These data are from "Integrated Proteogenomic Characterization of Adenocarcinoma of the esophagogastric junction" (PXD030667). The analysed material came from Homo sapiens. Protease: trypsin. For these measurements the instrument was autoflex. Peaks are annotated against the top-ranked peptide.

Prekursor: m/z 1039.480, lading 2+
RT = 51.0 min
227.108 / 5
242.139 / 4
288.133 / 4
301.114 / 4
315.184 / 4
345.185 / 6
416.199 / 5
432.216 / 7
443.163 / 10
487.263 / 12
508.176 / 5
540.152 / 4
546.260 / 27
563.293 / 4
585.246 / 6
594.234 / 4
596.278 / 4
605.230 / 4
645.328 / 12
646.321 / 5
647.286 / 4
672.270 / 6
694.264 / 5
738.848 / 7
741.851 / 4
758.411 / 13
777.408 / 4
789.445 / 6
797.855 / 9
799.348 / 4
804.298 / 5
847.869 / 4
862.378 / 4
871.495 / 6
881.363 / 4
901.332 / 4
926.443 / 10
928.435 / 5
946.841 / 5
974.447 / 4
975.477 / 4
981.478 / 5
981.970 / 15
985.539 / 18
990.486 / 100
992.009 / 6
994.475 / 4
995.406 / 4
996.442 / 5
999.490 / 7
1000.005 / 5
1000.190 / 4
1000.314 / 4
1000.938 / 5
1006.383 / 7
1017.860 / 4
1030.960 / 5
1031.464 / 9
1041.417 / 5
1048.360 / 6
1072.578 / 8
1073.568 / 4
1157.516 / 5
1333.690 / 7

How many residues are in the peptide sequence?
Peptide length = 17 residues.

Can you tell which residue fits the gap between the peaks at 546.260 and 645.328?
The observed gap, 99.068, agrees with the residue mass of valine (V), 99.068.

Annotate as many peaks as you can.
ion	m/z
y3	432.216
b3	443.163
b5-H3PO4	487.263
y4	546.260
b5	585.246
y5	645.328
b6-H3PO4	647.286
y12-NH3++	738.848
y6	758.411
y7	871.495
y16-H3PO4++	926.443
y8	985.539
precursor-H3PO4++	990.486
b8	1006.383
precursor-NH3++	1030.960
precursor-NH3++ isotope	1031.464
y9	1072.578
y11	1333.690

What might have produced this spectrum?
KFS[Phospho]AAC[Carbamidomethyl]NFSNILVNQER (99%)